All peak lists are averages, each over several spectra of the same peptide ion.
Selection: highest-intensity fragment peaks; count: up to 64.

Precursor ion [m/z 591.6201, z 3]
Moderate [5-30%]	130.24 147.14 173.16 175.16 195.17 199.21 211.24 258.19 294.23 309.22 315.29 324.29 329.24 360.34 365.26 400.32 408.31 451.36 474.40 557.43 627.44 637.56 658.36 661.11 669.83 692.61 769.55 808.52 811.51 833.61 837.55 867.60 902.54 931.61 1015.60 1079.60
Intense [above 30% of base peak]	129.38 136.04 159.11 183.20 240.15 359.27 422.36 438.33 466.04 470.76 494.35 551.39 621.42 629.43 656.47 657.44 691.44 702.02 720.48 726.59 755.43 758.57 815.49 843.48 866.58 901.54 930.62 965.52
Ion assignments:
ion	m/z
y1 +K	147.14
y2 +M(ox)	294.23
y3 +A	365.26
y3++	183.20
y4 +W	551.39
y6 +GM(ox)	755.43
y8 +PL	965.52
y9 +N	1079.60
y11++ +GH	637.56
y12++ +E	702.02
y13++ +I	758.57
b3 +GSL	258.19
b6 +IEG	557.43
b8 +HN	808.52
immonium W	159.11
Leading candidate: GSLIEGHNPLGM(ox)WAM(ox)K [0.98]
Modifications: oxidation on M12 and oxidation on M15 | Formula: C77H121N21O23S2 | Matched intensity: 24% | Stretches of unproven order: G1-L3, P9-L10, G11-M12

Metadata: Material from Zea mays was analysed. Fragmentation = HCD. Expect fragment mass errors of up to 0.5 m/z.